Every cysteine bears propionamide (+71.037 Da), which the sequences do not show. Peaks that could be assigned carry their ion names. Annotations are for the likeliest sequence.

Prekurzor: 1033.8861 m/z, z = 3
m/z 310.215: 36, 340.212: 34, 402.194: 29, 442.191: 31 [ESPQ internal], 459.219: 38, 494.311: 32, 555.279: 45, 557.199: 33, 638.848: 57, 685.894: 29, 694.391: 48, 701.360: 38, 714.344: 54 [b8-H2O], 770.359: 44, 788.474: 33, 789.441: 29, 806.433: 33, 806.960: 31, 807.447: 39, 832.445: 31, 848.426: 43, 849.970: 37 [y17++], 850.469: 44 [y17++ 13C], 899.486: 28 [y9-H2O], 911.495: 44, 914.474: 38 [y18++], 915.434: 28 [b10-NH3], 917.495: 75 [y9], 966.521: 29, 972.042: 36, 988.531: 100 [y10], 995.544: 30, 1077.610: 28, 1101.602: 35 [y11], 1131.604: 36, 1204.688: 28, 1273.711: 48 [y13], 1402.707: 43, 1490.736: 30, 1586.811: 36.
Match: LSNVSSSGSINLLESPQLATLAEDVTAALAK (prob. 60%); alternatively another sequence or form (prob. 40%)
Measured neutral mass: 3098.636 Da

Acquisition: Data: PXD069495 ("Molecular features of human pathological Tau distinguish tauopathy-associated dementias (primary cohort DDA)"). In terms of species, the sample is from Homo sapiens. Enzyme: trypsin. Which instrument? timsTOF Pro.